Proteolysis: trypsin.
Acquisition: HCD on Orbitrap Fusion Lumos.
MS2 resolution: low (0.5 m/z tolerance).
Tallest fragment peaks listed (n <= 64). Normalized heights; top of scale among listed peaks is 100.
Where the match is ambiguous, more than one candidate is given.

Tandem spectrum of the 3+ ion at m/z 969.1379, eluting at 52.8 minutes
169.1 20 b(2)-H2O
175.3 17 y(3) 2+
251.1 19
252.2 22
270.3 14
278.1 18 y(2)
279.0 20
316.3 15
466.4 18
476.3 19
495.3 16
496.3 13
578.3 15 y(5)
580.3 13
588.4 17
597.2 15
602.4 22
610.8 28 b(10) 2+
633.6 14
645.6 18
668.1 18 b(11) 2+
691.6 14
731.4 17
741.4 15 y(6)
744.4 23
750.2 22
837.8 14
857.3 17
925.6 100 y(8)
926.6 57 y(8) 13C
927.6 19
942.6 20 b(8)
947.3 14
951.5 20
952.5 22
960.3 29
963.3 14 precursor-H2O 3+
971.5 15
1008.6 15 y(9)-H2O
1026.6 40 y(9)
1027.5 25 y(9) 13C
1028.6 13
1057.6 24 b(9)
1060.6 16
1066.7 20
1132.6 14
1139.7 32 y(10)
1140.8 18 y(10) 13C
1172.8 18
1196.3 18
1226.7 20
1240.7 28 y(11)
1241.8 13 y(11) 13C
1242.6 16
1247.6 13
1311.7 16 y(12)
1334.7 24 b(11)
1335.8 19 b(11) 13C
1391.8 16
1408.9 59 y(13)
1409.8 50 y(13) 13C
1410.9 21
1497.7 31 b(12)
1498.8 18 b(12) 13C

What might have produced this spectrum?
ADYKHDIVDYNYPATLTPSYQTAMK - 90%

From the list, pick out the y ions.
y2, y3, y5, y6, y8, y9, y10, y11, y12 and y13.

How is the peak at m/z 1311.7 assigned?
m/z: 1311.7 | Ion: y(12) | Description: the last 12 residues (ATLTPSYQTAMK), charge 1+

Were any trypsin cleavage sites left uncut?
1 missed: after K4.